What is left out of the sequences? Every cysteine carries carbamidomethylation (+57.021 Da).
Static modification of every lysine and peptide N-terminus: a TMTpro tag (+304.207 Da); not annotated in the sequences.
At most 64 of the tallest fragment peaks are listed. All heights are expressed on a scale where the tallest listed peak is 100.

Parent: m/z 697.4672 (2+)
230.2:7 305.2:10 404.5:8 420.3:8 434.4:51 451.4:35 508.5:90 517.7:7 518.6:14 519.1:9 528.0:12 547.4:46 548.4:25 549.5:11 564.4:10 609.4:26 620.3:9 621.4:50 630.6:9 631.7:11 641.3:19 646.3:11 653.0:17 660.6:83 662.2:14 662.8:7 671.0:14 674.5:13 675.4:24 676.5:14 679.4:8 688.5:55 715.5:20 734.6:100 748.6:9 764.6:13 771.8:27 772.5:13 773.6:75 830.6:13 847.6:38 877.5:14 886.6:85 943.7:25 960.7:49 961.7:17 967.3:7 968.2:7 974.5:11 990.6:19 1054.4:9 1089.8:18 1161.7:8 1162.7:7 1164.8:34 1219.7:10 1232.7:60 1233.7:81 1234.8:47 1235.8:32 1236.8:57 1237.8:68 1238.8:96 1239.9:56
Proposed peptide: ELILLGK
Confidence in the match: 0.85
Formula: C53[13C]14H118N10[15N]4O16
Error: -0.2 ppm
Matched intensity: 44%
Bonds covered: 6 of 6
Identified fragments: 451.4 y1, 508.5 y2, 621.4 y3, 734.6 y4, 847.6 y5, 960.7 y6, 434.4 b1, 547.4 b2, 660.6 b3, 773.6 b4, 886.6 b5, 943.7 b6, 830.6 y5-NH3, 688.5 p-H2O 2+, 961.7 y6 isotope

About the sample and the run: The sample under study is from Mus musculus. Sample details: material: retina; mixed conditions: nine mouse strains at 4, 12 and 18 months, both sexes, plus pooled carrier channel. Protease for the digest: trypsin. Acquisition details: instrument Orbitrap Eclipse, fragmentation CID. Low-resolution MS/MS; allow 0.5 m/z on fragment masses.